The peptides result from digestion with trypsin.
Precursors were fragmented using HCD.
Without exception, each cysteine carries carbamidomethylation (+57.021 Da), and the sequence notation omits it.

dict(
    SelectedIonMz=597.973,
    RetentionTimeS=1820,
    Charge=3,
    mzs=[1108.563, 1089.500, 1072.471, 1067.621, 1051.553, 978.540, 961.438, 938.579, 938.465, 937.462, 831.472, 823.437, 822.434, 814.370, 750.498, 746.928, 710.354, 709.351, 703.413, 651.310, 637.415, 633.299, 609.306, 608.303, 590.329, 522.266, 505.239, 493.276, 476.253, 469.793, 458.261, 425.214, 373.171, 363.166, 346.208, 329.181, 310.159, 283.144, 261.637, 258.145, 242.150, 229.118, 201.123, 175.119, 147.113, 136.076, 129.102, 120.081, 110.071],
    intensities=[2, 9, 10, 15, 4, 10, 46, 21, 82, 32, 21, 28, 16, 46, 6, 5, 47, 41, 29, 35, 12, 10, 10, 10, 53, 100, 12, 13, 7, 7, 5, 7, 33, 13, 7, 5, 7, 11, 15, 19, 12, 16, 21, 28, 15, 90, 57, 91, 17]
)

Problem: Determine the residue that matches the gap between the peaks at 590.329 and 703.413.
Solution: Peak-to-peak difference 113.084; matches leucine or isoleucine (L/I), residue mass 113.084.

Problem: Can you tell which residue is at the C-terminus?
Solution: R, that is, arginine.

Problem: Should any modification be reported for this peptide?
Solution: No modification to report.

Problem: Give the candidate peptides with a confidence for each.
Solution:
- KVYGAAIQFYEPYSR	0.99

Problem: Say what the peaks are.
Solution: 120.081 [imm F], 136.076 [imm Y], 175.119 [y1+], 242.150 [int(IQ)], 261.637 [y4++], 363.166 [int(YGAA)], 425.214 [y3+], 505.239 [y4-NH3+], 522.266 [y4+], 590.329 [b6+], 633.299 [y5-H2O+], 651.310 [y5+], 703.413 [b7+], 814.370 [y6+], 831.472 [b8+], 961.438 [y7+], 978.540 [b9+], 1072.471 [y8-NH3+], 1089.500 [y8+]

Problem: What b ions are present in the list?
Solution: b6, b7, b8 and b9.